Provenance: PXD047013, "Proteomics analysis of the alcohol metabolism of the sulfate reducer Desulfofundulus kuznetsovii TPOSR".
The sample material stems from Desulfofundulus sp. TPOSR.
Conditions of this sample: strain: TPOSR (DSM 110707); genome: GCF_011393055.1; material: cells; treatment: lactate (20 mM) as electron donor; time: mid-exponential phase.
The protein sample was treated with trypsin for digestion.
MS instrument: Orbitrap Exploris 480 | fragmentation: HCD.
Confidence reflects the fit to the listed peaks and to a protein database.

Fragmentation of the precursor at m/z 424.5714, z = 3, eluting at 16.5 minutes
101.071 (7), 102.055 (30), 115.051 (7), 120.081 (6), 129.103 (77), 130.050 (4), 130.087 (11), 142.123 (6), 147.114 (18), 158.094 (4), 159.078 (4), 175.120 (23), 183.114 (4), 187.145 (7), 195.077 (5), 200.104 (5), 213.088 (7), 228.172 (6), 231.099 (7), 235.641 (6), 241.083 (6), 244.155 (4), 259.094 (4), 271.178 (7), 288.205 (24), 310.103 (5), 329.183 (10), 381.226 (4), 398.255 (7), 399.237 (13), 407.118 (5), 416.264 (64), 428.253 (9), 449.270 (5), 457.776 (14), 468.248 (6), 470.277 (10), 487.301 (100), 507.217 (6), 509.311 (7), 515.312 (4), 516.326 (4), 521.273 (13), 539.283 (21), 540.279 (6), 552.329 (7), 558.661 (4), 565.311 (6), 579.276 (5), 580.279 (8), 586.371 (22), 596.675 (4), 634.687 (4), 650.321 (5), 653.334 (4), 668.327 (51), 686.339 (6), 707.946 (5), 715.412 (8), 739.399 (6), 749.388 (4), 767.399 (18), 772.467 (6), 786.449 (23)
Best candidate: EEVKAEVAQLR (very high)
Formula: C54H94N16O19
Calculated mass: 1270.6881 Da
Precursor error: +3.3 ppm
Explained intensity: 65%
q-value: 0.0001
Order not fixed by the main ion series: none
Annotation:
101.071 7 immonium Q
102.055 30 a1
115.051 7 n/a
120.081 6 n/a
129.103 77 n/a
130.050 4 n/a
130.087 11 n/a
142.123 6 n/a
147.114 18 n/a
158.094 4 y1-NH3
159.078 4 n/a
175.120 23 y1
183.114 4 n/a
187.145 7 n/a
195.077 5 n/a
200.104 5 internal AQ
213.088 7 n/a
228.172 6 internal VK
231.099 7 a2
235.641 6 y4-NH3^2
241.083 6 b2-H2O
244.155 4 y4^2
259.094 4 b2
271.178 7 y2-NH3
288.205 24 y2
310.103 5 n/a
329.183 10 internal KAE
381.226 4 n/a
398.255 7 y3-H2O
399.237 13 y3-NH3
407.118 5 n/a
416.264 64 y3
428.253 9 internal EVKA
449.270 5 n/a
457.776 14 y8^2
468.248 6 b4-H2O
470.277 10 y4-NH3
487.301 100 y4
507.217 6 n/a
509.311 7 n/a
515.312 4 n/a
516.326 4 n/a
521.273 13 n/a
539.283 21 b5-H2O
540.279 6 n/a
552.329 7 n/a
558.661 4 n/a
565.311 6 n/a
579.276 5 n/a
580.279 8 n/a
586.371 22 y5
596.675 4 n/a
634.687 4 n/a
650.321 5 n/a
653.334 4 n/a
668.327 51 b6-H2O
686.339 6 b6
707.946 5 n/a
715.412 8 y6
739.399 6 n/a
749.388 4 n/a
767.399 18 b7-H2O
772.467 6 n/a
786.449 23 y7